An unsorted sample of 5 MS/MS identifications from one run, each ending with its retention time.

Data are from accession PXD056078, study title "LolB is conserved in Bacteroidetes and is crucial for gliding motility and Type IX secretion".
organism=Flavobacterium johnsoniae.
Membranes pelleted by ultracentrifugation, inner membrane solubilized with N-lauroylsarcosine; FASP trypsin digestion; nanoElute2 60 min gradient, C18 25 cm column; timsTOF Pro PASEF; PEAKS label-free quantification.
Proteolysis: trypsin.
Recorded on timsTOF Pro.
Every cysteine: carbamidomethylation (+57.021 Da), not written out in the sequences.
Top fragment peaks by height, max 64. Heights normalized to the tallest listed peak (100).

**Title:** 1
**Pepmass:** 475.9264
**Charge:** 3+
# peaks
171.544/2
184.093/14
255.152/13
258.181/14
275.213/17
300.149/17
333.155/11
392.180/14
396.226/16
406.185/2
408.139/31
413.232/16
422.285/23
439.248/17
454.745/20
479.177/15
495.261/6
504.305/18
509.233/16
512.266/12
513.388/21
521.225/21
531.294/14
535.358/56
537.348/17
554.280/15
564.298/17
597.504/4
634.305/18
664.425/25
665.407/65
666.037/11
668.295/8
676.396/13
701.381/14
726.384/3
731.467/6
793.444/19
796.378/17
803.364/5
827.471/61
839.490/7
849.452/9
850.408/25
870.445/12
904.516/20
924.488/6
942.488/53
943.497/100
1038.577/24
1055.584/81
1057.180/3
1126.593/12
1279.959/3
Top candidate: ADIALDYEIFKK, very strong, 99%
Fragment ions:
y2-17	258.181
y2	275.213
int(LDY)	392.180
int(DYE)	408.139
int(LDYE)	521.225
y4	535.358
y6	827.471
y7-18	924.488
y7	942.488
y8	1055.584
y9	1126.593
Recorded at 39.6 min

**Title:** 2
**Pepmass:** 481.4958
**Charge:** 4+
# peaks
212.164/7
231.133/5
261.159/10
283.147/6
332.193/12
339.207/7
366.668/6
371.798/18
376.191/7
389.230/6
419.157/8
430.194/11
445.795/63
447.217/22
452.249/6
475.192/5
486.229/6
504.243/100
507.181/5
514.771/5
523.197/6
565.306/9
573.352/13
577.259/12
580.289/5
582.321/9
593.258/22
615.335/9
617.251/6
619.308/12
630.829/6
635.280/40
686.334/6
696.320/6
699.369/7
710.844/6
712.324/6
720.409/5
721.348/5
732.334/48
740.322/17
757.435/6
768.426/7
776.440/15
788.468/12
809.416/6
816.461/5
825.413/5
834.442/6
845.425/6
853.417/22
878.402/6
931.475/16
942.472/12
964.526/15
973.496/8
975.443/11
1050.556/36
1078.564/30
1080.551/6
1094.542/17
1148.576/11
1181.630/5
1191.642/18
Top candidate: LFDKDAYKPLPMGDGQK, very strong, 99%
Fragment ions:
b2	261.159
y3	332.193
y7^2	366.668
b3	376.191
y4-17	430.194
y4	447.217
y5-18	486.229
y5	504.243
b5	619.308
y6	635.280
y7	732.334
a7	825.413
y8	845.425
b7	853.417
y9	942.472
a9	1050.556
b9	1078.564
b10	1191.642
Recorded at 29.4 min

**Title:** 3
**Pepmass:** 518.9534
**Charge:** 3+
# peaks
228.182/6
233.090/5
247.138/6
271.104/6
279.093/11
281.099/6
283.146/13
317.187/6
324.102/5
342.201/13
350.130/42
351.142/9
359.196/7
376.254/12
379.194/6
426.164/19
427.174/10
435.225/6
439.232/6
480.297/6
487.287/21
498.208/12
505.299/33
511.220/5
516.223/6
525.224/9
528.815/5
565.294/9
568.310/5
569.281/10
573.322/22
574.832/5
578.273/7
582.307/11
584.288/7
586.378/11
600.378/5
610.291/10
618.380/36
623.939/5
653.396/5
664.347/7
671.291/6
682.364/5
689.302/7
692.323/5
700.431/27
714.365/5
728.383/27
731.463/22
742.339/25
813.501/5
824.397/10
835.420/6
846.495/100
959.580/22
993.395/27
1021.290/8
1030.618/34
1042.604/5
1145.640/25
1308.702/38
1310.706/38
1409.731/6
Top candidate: VFYDAIDIIETKK, very strong, 99%
Fragment ions:
int(IDI)	342.201
y3	376.254
int(FYD)	426.164
y8^2	480.297
y4-18	487.287
y4	505.299
b4	525.224
y10^2	573.322
y5-18	600.378
y5	618.380
y12^2	728.383
y6	731.463
b7	824.397
y7	846.495
y8	959.580
y9	1030.618
y10	1145.640
y11	1308.702
Recorded at 42.0 min

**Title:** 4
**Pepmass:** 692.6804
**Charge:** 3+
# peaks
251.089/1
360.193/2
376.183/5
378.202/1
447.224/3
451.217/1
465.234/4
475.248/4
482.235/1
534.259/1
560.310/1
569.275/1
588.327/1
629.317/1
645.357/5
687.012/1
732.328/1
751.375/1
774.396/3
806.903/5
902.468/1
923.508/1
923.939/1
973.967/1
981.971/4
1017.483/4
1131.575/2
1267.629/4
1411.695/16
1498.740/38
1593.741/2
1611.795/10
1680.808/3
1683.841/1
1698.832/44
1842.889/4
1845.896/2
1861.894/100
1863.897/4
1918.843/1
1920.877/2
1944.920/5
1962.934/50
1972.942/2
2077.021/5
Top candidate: ITYSISGSHLDQEGIVGGDK, very strong, 99%
Fragment ions:
b3-18	360.193
y4	376.183
b3	378.202
b4-18	447.224
int(YSIS)	451.217
b4	465.234
y5	475.248
b5-18	560.310
y6	588.327
y7	645.357
prec-17^3	687.012
y8	774.396
y9	902.468
y19^2	981.971
y10	1017.483
y12	1267.629
y14	1411.695
y16	1611.795
y17-18	1680.808
b16-17	1683.841
y17	1698.832
y18	1861.894
y19-18	1944.920
y19	1962.934
Recorded at 32.0 min

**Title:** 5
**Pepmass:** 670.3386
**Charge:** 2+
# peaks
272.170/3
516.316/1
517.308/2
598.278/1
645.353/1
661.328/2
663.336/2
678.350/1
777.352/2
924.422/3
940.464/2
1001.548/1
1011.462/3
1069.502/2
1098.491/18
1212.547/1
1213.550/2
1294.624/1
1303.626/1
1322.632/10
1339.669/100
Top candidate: KISSFDNFEPR, very strong, 99%
Fragment ions:
y2	272.170
prec-18^2	661.328
b6	678.350
y6	777.352
y7	924.422
y8	1011.462
y9	1098.491
prec	1339.669
Recorded at 27.8 min